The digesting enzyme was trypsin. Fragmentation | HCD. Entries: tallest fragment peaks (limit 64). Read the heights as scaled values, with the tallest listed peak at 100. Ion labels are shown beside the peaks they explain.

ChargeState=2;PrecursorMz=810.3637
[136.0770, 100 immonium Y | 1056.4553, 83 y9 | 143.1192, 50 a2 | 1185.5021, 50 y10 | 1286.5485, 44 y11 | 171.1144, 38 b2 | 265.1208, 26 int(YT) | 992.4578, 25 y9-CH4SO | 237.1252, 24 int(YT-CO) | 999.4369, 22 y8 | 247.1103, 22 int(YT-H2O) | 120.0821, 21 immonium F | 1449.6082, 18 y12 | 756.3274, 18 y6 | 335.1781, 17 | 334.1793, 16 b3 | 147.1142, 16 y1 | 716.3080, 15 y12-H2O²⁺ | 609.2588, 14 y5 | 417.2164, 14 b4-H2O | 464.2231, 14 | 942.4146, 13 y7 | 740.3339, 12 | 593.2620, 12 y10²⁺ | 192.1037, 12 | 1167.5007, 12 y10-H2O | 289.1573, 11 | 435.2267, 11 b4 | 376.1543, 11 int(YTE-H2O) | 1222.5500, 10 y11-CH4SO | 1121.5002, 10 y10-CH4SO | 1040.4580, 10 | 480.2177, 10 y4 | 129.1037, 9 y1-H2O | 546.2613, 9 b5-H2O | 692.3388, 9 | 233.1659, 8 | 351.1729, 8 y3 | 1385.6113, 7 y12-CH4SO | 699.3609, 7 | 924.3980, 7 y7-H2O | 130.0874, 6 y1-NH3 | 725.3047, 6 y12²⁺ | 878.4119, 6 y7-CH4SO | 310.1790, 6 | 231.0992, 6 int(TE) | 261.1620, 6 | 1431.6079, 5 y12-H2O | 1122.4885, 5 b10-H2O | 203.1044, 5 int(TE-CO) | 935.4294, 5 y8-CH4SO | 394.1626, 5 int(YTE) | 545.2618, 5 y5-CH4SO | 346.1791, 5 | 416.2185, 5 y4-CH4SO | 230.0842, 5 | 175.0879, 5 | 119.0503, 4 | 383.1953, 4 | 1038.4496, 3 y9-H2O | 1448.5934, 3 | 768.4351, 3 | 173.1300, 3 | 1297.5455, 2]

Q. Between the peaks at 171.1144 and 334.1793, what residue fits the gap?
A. It works out to 163.0649, which fits tyrosine (Y) (residue mass 163.0633).

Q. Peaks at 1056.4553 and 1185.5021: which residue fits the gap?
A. It works out to 129.0468, which fits glutamate (E) (residue mass 129.0426).

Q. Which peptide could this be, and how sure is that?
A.
1. AVYTEGGWFEEGM(+15.99)K (confident, 99%)